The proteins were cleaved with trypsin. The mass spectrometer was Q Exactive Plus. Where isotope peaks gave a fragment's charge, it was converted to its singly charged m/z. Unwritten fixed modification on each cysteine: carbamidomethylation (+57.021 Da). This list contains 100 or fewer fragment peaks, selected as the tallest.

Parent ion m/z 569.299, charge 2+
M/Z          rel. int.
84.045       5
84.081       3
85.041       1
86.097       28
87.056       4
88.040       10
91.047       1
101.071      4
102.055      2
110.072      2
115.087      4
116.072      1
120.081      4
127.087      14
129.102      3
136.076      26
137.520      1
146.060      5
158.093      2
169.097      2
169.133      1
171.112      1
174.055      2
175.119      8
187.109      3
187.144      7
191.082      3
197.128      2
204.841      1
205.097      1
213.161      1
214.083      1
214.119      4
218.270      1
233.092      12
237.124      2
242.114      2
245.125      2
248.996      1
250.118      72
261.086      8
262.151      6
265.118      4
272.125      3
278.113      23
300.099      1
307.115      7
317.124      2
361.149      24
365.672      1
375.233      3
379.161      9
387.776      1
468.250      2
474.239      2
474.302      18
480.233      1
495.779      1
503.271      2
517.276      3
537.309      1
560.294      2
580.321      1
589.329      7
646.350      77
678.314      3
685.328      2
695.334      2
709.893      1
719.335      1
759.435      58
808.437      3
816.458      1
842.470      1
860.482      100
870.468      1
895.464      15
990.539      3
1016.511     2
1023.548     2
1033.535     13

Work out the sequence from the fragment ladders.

From precursor m/z 569.299 and charge 2+, the neutral mass comes to 1136.583 Da.

y ions in order from the C-terminus, measured from water plus a proton (19.018):
y1 175.119: +156.101 = R
y2 262.151: +87.032 = S
y3 375.233: +113.082 = L/I
y4 474.302: +99.069 = V
y5 589.329: +115.027 = D
y6 646.350: +57.021 = G
y7 759.435: +113.085 = L/I
y8 860.482: +101.047 = T
y9 1023.548: +163.066 = Y
Last y ion to MH+: 114.04 = N

With a proton (1.007) as the starting point, the b ladder from the N-terminus reads:
b2 278.113: +277.106 = a gap (could be N + Y, in either order)
b3 379.161: +101.048 = T

Matched peptide: NYTIGDVISR. Calculated mass: 1136.583 Da. The steps do not tell L from I, so the letters chosen there are not shown by the ladders.

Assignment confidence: 99%
Fragment assignments: 86.10: imm(L/I) | 87.06: a1 | 88.04: imm(D) | 136.08: imm(Y) | 158.09: y1-NH3 | 171.11: internal IG | 175.12: y1 | 213.16: internal VI | 237.12: internal YT-CO | 245.13: y2-NH3 | 250.12: a2 | 261.09: b2-NH3 | 262.15: y2 | 265.12: internal YT | 272.13: internal GDV | 278.11: b2 | 361.15: b3-H2O | 375.23: y3 | 379.16: b3 | 474.24: b4-H2O | 474.30: y4 | 503.27: y9-H2O^2+ | 560.29: precursor-H2O^2+ | 589.33: y5 | 646.35: y6 | 759.44: y7 | 842.47: y8-H2O | 860.48: y8 | 1023.55: y9